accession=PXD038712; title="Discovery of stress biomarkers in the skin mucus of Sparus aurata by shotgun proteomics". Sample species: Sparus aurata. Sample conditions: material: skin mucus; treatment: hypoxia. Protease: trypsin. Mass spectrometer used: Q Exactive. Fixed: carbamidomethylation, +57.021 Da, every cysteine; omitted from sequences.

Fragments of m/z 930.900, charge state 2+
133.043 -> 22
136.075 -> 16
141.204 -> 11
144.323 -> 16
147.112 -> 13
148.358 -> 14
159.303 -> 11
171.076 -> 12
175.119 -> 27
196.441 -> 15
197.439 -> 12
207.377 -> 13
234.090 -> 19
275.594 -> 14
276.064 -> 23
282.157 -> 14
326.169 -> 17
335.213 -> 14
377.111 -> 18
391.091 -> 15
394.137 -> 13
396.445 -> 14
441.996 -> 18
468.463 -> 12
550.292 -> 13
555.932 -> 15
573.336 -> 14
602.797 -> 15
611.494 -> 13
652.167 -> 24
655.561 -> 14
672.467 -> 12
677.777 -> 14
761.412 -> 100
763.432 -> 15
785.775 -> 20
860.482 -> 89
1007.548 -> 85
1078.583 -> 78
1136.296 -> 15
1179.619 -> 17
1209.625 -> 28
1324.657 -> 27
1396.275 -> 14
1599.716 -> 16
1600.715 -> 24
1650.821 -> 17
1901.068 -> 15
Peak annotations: 175.12 is y1, 573.34 is y5, 761.41 is y7, 860.48 is y8, 1007.55 is y9, 1078.58 is y10, 1209.63 is y11, 1324.66 is y12, 1599.72 is y14, 377.11 is b3, 652.17 is b5, 133.04 is a1, 234.09 is a2, 276.06 is int(DC), 391.09 is int(DCD), 1600.72 is y14 isotope
What it could be:
#1 CTDCDMAFVTSGELVR | almost certain
Modified residues: only the fixed ones | Molecular formula: C75H121N21O28S3 | Matched intensity: 57% | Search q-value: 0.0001 | From protein: Transcriptional repressor CTCF (CTCF, A0A671XMZ4) | Location: 440-455 | Measured neutral mass: 1859.785 Da | Stretches of unproven order: C1-T2, T10-S11, G12-V15